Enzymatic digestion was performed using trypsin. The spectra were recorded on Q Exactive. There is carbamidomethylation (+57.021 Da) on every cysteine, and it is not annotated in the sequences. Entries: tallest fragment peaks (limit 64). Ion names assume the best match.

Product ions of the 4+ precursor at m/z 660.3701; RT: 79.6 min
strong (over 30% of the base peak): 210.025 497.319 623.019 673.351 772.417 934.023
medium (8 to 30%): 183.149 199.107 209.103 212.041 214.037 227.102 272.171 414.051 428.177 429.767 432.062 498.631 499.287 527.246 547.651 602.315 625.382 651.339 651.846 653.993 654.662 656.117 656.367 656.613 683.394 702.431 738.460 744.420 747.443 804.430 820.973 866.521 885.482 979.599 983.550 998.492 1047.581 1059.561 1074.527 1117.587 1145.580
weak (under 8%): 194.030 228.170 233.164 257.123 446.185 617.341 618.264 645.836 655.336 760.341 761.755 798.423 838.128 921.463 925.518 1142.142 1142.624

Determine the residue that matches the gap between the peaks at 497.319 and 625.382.
The step is 128.063; glutamine (Q) has residue mass 128.059 and matches it.

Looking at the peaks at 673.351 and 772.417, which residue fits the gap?
A gap of 99.066 fits valine (V), residue mass 99.068.

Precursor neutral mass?
Evaluating 4 × (m/z − 1.00728) gives 2637.451 Da.

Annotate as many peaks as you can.
| m/z | ion |
|---|---|
| 272.171 | y2 |
| 497.319 | y4 |
| 625.382 | y5 |
| 738.460 | y6 |
| 866.521 | y7 |
| 979.599 | y8 |
| 683.394 | y11^2 |
| 747.443 | y12^2 |
| 498.631 | y12^3 |
| 820.973 | y13^2 |
| 547.651 | y13^3 |
| 934.023 | y15^2 |
| 623.019 | y15^3 |
| 983.550 | y16^2 |
| 1047.581 | y18^2 |
| 804.430 | y21^3 |
| 228.170 | b2 |
| 602.315 | b6 |
| 673.351 | b7 |
| 772.417 | b8 |
| 1145.580 | b11 |
| 925.518 | y15-NH3^2 |
| 655.336 | b7-H2O |
| 744.420 | a8 |
| 1117.587 | a11 |
| 656.117 | prec-NH3^4 |
| 199.107 | internal-PE-CO |
| 227.102 | internal-PE |
| 499.287 | internal-EKLQ |
| 656.367 | prec-NH3^4 13C |
| 656.613 | prec-NH3^4 13C2 |

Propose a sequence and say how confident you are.
#1 KVESTGAVPEFKEEKLQLQPKPR: near certain

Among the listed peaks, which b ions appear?
b2, b6, b7, b8 and b11.

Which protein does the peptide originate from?
Hydroxysteroid dehydrogenase-like protein 2 (HSDL2, Q6YN16, Homo sapiens), residues 284 to 306.

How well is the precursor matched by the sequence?
Taking 660.3695 as the calculated m/z, the error equals +0.9 ppm.

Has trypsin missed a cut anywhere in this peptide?
Uncut after K1, K12 and K15; total 3.